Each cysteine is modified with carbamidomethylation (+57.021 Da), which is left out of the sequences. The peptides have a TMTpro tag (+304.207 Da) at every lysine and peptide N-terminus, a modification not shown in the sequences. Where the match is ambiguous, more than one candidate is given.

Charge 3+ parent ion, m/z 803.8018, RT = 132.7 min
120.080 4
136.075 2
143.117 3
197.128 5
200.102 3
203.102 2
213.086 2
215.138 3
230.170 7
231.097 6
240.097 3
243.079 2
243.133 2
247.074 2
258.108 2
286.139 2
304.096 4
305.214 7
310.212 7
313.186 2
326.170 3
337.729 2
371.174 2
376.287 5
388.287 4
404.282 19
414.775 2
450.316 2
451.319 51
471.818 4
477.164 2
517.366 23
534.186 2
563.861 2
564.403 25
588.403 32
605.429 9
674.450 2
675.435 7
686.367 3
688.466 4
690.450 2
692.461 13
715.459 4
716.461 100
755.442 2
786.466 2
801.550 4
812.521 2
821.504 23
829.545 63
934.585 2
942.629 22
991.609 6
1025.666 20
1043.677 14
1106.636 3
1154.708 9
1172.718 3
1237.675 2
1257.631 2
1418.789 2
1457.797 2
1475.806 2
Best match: VLAQLLTEMDGIEQLK [very high, 99%]
Mods: only the fixed ones
Formula: C95[13C]14H187N21[15N]4O32S
Calculated mass: 2408.3846 Da
Error: -0.4 ppm
Bonds covered: 15 of 15
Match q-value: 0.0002
Protein: ATPase family gene 2 protein homolog A (Afg2a, Q3UMC0)
Species: Mus musculus
Residues whose order the peaks leave open: none
Ion assignments:
120.080 4 unassigned
136.075 2 unassigned
143.117 3 unassigned
197.128 5 LT-H2O internal
200.102 3 AQ internal
203.102 2 TE-CO internal
213.086 2 TE-H2O internal
215.138 3 LT internal
230.170 7 unassigned
231.097 6 TE internal
240.097 3 EQ-H2O internal
243.079 2 unassigned
243.133 2 IE internal
247.074 2 MD internal
258.108 2 EQ internal
286.139 2 DGI internal
304.096 4 MDG internal
305.214 7 tag ion
310.212 7 unassigned
313.186 2 LAQ internal
326.170 3 unassigned
337.729 2 unassigned
371.174 2 unassigned
376.287 5 a1
388.287 4 unassigned
404.282 19 b1
414.775 2 unassigned
450.316 2 unassigned
451.319 51 y1
471.818 4 unassigned
477.164 2 TEMD internal
517.366 23 b2
534.186 2 unassigned
563.861 2 unassigned
564.403 25 y2
588.403 32 b3
605.429 9 unassigned
674.450 2 y3-H2O
675.435 7 y3-NH3
686.367 3 unassigned
688.466 4 a4
690.450 2 unassigned
692.461 13 y3
715.459 4 unassigned
716.461 100 b4
755.442 2 unassigned
786.466 2 unassigned
801.550 4 a5
812.521 2 b5-NH3
821.504 23 y4
829.545 63 b5
934.585 2 y5
942.629 22 b6
991.609 6 y6
1025.666 20 b7-H2O
1043.677 14 b7
1106.636 3 y7
1154.708 9 b8-H2O
1172.718 3 b8
1237.675 2 y8
1257.631 2 unassigned
1418.789 2 b10
1457.797 2 b11-H2O
1475.806 2 b11

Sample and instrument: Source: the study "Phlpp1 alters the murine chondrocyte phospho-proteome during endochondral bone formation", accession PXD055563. The sample was sourced from Mus musculus. Conditions of this sample: material: chondrocytes; extract: total protein (unenriched); fraction: 03. Digestion enzyme: trypsin. Mass spectrometer used: Orbitrap Fusion Lumos.